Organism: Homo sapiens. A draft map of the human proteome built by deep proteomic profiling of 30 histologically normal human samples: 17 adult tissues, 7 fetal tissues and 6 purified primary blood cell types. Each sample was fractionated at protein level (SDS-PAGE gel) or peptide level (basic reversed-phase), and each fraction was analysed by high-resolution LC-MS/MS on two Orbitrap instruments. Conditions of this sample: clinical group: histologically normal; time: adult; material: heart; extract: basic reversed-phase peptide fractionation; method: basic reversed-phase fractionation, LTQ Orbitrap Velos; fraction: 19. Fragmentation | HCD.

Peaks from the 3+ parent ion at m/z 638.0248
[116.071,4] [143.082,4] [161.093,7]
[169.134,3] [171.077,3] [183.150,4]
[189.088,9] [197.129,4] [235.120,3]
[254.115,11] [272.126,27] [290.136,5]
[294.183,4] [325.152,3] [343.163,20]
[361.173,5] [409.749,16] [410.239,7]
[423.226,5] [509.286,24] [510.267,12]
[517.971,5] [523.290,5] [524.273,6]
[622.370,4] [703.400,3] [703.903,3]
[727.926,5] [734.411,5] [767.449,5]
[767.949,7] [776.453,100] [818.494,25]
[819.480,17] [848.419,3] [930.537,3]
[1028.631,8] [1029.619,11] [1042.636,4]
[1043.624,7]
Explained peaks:
y(4)	509.29
y(5) +I	622.37
y(7) +PV	818.49
y(7)++	409.75
y(9) +PL	1028.63
y(13)++	727.93
y(14)++ +P	776.45
b(2) +ST	189.09
b(3) +T	290.14
b(4) +A	361.17
y(14)-H2O++	767.45
b(2)-H2O	171.08
b(3)-H2O	272.13
b(4)-H2O	343.16
a(2)	161.09
internal-PV-CO	169.13
internal-PV	197.13
internal-PH	235.12
internal-PPV	294.18
internal-PPVQ[+0.9840]	423.23
internal-PPVQ[+0.9840]T	524.27
y(14)-H2O++ isotope	767.95
Rank 1: STTAPPVQ[+0.9840]TPLPVIPHQK, strong, 90%
Modifications: deamidation on Q8
Formula: C87H142N22O26
Theoretical neutral mass: 1911.0466 Da
Precursor mass error: +3.1 ppm
Matched intensity: 72%
Backbone bonds with an ion: 8 of 17
Protein match: LIM domain-binding protein 3 (LDB3, O75112)
Position in protein: 90-107
Neutral mass: 1911.053 Da
Stretches of unproven order: S1-T2, P6-T9, P10-L11, P12-V13, P15-K18